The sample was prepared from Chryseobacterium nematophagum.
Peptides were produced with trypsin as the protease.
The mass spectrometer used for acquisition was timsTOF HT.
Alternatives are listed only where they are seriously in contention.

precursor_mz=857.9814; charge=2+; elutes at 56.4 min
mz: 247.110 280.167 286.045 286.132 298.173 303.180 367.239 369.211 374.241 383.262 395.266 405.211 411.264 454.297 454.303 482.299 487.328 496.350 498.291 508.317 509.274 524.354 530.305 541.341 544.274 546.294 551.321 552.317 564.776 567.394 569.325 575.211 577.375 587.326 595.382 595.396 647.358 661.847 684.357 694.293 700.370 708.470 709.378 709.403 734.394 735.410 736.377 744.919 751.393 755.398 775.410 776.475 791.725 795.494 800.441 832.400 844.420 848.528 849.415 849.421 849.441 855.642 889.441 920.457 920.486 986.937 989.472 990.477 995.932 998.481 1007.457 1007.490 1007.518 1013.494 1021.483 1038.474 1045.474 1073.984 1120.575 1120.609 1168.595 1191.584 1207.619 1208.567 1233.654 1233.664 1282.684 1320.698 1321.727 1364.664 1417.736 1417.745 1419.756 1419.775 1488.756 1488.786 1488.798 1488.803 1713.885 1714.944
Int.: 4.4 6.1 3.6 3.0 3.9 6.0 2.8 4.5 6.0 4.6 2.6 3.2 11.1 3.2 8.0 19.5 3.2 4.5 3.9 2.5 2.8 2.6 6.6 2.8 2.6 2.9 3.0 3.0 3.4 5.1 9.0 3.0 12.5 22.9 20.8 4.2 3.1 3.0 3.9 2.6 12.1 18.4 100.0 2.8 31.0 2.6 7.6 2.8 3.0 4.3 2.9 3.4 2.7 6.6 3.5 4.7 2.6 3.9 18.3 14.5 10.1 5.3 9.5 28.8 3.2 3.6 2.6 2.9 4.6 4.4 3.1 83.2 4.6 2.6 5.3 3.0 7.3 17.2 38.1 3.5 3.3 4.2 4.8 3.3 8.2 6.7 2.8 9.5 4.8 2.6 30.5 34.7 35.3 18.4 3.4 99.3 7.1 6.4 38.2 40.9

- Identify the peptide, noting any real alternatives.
  LIAPSLLSADFGNLQR (confident)

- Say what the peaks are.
  y13²⁺	709.378
y14	1488.786
y9	1007.490
precursor	1714.944
y10	1120.575
y13	1417.745
y6	734.394
y8	920.457
y5	587.326
b6	595.382
b5	482.299
b7	708.470
y7	849.421
b6-H2O	577.375
y13-H2O²⁺	700.370
PSLL internal	411.264
y12	1320.698
y11	1233.654
a5	454.303
y14-NH3²⁺	736.377
y4	530.305
b8	795.494
y2	303.180
y7-NH3	832.400
IAPS internal	369.211
b9-H2O	848.528
PSLLS internal	498.291
y9-H2O 13C	990.477
b4	395.266
y9-H2O	989.472

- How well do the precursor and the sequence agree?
  Since the calculated m/z is 857.9780, the error works out to +4.0 ppm.